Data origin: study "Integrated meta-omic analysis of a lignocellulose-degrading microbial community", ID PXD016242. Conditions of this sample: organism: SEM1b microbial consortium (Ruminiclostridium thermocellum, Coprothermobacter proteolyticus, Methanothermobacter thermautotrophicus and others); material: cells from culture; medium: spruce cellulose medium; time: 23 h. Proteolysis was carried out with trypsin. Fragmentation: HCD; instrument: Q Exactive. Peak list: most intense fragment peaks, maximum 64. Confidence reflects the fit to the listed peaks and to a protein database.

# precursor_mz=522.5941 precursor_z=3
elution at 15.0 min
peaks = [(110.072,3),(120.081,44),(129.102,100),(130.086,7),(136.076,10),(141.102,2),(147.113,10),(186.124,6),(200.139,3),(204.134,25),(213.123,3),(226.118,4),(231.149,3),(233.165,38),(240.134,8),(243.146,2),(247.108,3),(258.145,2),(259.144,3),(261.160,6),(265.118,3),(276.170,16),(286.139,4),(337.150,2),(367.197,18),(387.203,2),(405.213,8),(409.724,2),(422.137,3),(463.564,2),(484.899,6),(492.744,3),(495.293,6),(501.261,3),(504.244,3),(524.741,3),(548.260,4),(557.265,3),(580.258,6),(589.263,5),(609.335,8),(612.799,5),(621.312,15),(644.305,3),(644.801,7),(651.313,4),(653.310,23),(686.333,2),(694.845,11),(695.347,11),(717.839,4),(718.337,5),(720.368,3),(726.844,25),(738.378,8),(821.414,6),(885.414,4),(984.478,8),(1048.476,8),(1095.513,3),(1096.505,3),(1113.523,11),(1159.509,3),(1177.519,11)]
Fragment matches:
147.11  y1 +K
204.13  y2 +G
367.20  y3 +Y
495.29  y4 +K
609.34  y5 +N
738.38  y6 +E
885.41  y7 +M[Oxidation]
1048.48  y8 +Y
524.74  y8^2+
1177.52  y9 +E
589.26  y9^2+
653.31  y10^2+ +K
726.84  y11^2+ +F
484.90  y11^3+
261.16  b2 +IF
129.10  y1-H2O
130.09  y1-NH3
720.37  y6-H2O
821.41  y7-CH4SO
984.48  y8-CH4SO
492.74  y8-CH4SO^2+
1113.52  y9-CH4SO
1159.51  y9-H2O
557.27  y9-CH4SO^2+
580.26  y9-H2O^2+
621.31  y10-CH4SO^2+
644.31  y10-H2O^2+
644.80  y10-NH3^2+
694.85  y11-CH4SO^2+
717.84  y11-H2O^2+
718.34  y11-NH3^2+
186.12  b3-H2O^2+
233.17  a2
501.26  parent-CH4SO^3+
240.13  internal KE-H2O
243.15  internal NK
258.15  internal KE
276.17  internal FK
387.20  internal FKE-H2O
405.21  internal FKE
120.08  F immonium
136.08  Y immonium
695.35  y11-CH4SO^2+ M+1
Best match: IFKEYM[Oxidation]ENKYGK
Posterior probability: 0.99
Modifications: oxidation on M6
Molecular formula: C72H108N16O21S
Organism: Acetivibrio thermocellus